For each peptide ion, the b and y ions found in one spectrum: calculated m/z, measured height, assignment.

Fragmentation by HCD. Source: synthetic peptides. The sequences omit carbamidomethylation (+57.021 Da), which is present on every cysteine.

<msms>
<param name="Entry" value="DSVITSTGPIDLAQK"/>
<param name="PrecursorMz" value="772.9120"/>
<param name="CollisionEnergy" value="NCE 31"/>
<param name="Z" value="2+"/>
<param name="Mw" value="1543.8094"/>
<mz>147.113 203.066 275.171 302.135 346.208 415.219 459.293 516.266 574.320 784.456 841.478 942.525 971.504 1029.557 1130.605 1243.689</mz>
<height>0.10 0.15 0.06 0.76 0.18 0.16 0.23 0.10 0.20 0.38 0.62 0.40 0.03 0.58 1.00 0.22</height>
<annotation>"y1" "b2" "y2" "b3" "y3" "b4" "y4" "b5" "y5" "y7" "y8" "y9" "b10" "y10" "y11" "y12"</annotation>
</msms>

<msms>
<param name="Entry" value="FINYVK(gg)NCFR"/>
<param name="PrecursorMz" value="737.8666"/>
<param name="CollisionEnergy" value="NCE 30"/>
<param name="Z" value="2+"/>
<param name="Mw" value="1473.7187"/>
<mz>175.119 261.160 322.187 375.203 419.703 469.237 482.218 538.266 550.769 596.261 607.790 637.334 664.332 838.399 937.467 1100.531 1214.573</mz>
<height>0.14 0.37 0.07 0.46 0.03 0.10 0.11 0.14 0.23 0.40 0.32 0.06 0.08 1.00 0.83 0.62 0.93</height>
<annotation>"y1" "b2" "y2" "b3" "y5^2" "y6^2" "y3" "b4" "y7^2" "y4" "y8^2" "b5" "y9^2" "y5" "y6" "y7" "y8"</annotation>
</msms>

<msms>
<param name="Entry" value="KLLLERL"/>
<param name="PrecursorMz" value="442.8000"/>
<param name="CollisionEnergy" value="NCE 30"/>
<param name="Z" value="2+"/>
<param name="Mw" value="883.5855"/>
<mz>242.186 288.203 355.270 377.253 417.246 468.354 530.330 643.414 756.498</mz>
<height>0.08 0.04 0.04 0.03 0.09 0.01 0.32 1.00 0.64</height>
<annotation>"b2" "y2" "b3" "b6^2" "y3" "b4" "y4" "y5" "y6"</annotation>
</msms>

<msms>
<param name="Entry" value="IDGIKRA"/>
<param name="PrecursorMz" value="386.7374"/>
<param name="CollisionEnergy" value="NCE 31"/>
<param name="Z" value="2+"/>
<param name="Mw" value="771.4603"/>
<mz>229.118 246.156 272.682 286.140 330.195 374.251 487.335 544.357 659.383</mz>
<height>0.07 0.06 0.25 0.05 0.37 0.31 0.06 0.76 1.00</height>
<annotation>"b2" "y2" "y5^2" "b3" "y6^2" "y3" "y4" "y5" "y6"</annotation>
</msms>

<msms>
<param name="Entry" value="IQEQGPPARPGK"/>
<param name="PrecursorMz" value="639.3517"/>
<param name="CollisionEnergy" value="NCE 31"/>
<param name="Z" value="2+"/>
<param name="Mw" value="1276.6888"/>
<mz>147.113 204.134 242.150 301.187 361.719 371.193 390.230 454.259 457.288 489.262 499.251 518.780 528.325 537.788 556.273 566.299 582.810 625.378 722.431 779.452 907.511 977.516 1036.553 1074.569 1164.612</mz>
<height>0.05 0.02 0.80 0.27 0.06 0.26 0.05 0.05 0.11 0.02 0.06 0.18 0.03 0.12 0.13 0.03 0.26 0.15 0.77 1.00 0.44 0.18 0.88 0.06 0.03</height>
<annotation>"y1" "y2" "b2" "y3" "y7^2" "b3" "y8^2" "y9^2" "y4" "b9^2" "b4" "y10^2" "y5" "b10^2" "b5" "b11^2" "y11^2" "y6" "y7" "y8" "y9" "b9" "y10" "b10" "y11"</annotation>
</msms>